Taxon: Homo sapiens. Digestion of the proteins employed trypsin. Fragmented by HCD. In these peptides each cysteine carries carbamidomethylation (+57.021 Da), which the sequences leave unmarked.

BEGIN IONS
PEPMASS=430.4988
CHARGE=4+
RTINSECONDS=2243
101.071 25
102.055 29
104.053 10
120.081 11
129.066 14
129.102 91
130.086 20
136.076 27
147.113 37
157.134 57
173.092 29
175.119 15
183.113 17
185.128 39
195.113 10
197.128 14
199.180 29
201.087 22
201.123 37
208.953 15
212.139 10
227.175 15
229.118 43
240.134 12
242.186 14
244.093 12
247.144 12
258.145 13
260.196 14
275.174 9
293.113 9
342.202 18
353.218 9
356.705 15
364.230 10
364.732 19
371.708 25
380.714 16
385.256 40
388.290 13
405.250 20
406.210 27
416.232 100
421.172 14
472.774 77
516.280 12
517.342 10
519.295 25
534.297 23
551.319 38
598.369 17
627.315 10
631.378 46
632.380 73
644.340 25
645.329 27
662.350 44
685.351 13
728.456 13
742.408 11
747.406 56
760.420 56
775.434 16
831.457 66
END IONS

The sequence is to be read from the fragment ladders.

The precursor at m/z 430.4988, charge 4+, has a neutral mass of 1717.966 Da.

With water plus a proton (19.018) as the starting point, the y ladder from the C-terminus reads:
y1 147.113: +128.095 = K
y2 260.196: +113.083 = L/I
y3 388.290: +128.094 = K
y5 631.378: +243.088 = tentatively D + Q, or E + N, or G + W, order unknown
y6 760.420: +129.042 = E
y7 831.457: +71.037 = A
Gap from the last y ion to MH+: 887.52 = a stretch of undetermined residues

b-ion ladder, read starting at the N-terminus, from a single proton (1.007):
b2 242.186: +241.179 = tentatively K + L/I, order unknown
b3 405.250: +163.064 = Y
b4 534.297: +129.047 = E
b5 662.350: +128.053 = Q
b6 775.434: +113.084 = L/I

Given the precursor mass, the b ion at 775.434 and the y ion at 831.457 break bonds that are 113.09 apart: L/I

Putting the steps together: {241.179}YEQLLAE{243.088}KLK. This is not a full sequence. Read L as L or I.

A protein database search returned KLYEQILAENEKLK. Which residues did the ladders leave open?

241.179 Da is KL, whose residues add up to 241.179.
243.088 Da is NE, whose residues add up to 243.086.
Total: 1717.961 Da calculated, 1717.966 Da from the precursor.

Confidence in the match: firm
Interpreted peaks: 416.232 y7 2+, 129.102 y1-H2O, 472.774 y8 2+, 831.457 y7, 157.134 internal LA-CO, 760.420 y6, 631.378 y5, 662.350 b5, 185.128 internal LA, 147.113 y1, 199.180 internal IL-CO, 173.092 internal AE-CO, 102.055 immonium E, 136.076 immonium Y, 645.329 b5-NH3, 101.071 immonium Q, 371.708 y6-H2O 2+, 644.340 b5-H2O, 534.297 b4, 201.087 internal AE, 130.086 y1-NH3, 405.250 b3, 380.714 y6 2+, 775.434 b6, 227.175 internal IL, 421.172 internal YEQ, 242.186 b2, 260.196 y2, 258.145 internal EK, 388.290 y3, 516.280 b4-H2O, 240.134 internal EK-H2O, 244.093 internal EN, 742.408 y6-H2O, 293.113 internal YE